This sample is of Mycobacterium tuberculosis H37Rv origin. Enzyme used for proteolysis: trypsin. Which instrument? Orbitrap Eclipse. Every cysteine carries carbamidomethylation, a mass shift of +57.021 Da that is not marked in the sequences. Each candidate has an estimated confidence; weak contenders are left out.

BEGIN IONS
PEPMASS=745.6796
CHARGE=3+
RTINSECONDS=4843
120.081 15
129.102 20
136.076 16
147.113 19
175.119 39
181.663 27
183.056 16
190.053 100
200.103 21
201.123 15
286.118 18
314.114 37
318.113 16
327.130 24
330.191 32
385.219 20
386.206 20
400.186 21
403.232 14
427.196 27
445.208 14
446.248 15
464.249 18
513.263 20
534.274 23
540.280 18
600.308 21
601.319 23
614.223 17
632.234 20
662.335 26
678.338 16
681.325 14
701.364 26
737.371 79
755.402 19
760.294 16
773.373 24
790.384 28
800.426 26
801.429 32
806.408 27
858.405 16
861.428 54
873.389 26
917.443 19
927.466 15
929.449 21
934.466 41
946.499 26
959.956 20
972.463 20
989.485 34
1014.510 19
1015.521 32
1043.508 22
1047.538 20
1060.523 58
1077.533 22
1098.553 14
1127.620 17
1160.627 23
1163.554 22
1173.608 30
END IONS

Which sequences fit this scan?
[Acetyl]-M[Oxidation]QPGGDM[Oxidation]SALLAQAQQMQQK (99%)

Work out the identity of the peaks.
{"147.113": "y1", "403.232": "y3", "534.274": "y4", "662.335": "y5", "790.384": "y6", "861.428": "y7", "989.485": "y8", "1060.523": "y9", "1173.608": "y10", "190.053": "b1", "318.113": "b2", "129.102": "y1-H2O", "385.219": "y3-H2O", "386.206": "y3-NH3", "773.373": "y6-NH3", "972.463": "y8-NH3", "1043.508": "y9-NH3", "327.130": "int. PGGD"}

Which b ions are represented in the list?
b1 and b2.

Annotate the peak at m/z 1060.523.
Peak m/z 1060.523 -> y9: the last 9 residues (AQAQQMQQK), charge 1+.

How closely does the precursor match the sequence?
Error in ppm: +1.8 (calculated m/z 745.6783).

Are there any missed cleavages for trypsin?
No missed sites.